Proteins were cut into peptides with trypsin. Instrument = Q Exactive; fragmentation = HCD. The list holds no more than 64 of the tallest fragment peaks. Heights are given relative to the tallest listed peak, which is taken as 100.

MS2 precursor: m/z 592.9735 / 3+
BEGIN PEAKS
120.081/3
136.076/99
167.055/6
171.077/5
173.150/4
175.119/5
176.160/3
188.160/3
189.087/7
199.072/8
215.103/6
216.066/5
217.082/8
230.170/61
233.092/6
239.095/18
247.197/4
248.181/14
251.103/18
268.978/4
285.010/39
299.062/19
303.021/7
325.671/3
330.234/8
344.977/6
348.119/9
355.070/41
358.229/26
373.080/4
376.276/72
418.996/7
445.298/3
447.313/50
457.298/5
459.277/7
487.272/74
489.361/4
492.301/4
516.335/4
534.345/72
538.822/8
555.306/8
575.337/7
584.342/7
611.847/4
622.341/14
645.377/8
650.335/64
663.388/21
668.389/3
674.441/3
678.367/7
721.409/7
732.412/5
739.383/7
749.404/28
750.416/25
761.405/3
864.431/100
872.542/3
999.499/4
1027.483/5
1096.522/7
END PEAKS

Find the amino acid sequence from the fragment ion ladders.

The precursor, m/z 592.9735 with charge state 3+, has neutral mass 1775.899 Da.

Starting from water plus a proton (19.018), the y series reads from the C-terminus:
y1 376.276: +357.258 = K(+229.16)
y2 447.313: +71.037 = A
y3 534.345: +87.032 = S
y4 663.388: +129.043 = E
y5 750.416: +87.028 = S
The last y ion falls 1026.49 short of MH+, which corresponds to unidentified residues

b series | from N-terminus | start H+ (1.007):
b1 358.229: +357.222 = Q with the terminal +229.16
b2 487.272: +129.043 = E
b3 650.335: +163.063 = Y
b4 749.404: +99.069 = V
b5 864.431: +115.027 = D

The complement of y 750.416 lies 163.07 from b 864.431: Y

The assignment is [TMT6plex]-QEYVDYSESAK[TMT6plex], and calculation gives its mass as 1775.898 Da.

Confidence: secure, 99%
Peak labels: 376.276 = y1, 447.313 = y2, 534.345 = y3, 663.388 = y4, 750.416 = y5, 358.229 = b1, 487.272 = b2, 650.335 = b3, 749.404 = b4, 864.431 = b5, 516.335 = y3-18, 645.377 = y4-18, 732.412 = y5-18, 1096.522 = b7-18, 330.234 = a1, 459.277 = a2, 622.341 = a3, 721.409 = a4, 189.087 = int SE-28, 199.072 = int SE-18, 215.103 = int VD, 217.082 = int SE, 233.092 = int YS-18, 251.103 = int YS, 136.076 = immonium Y, 230.170 = whole tag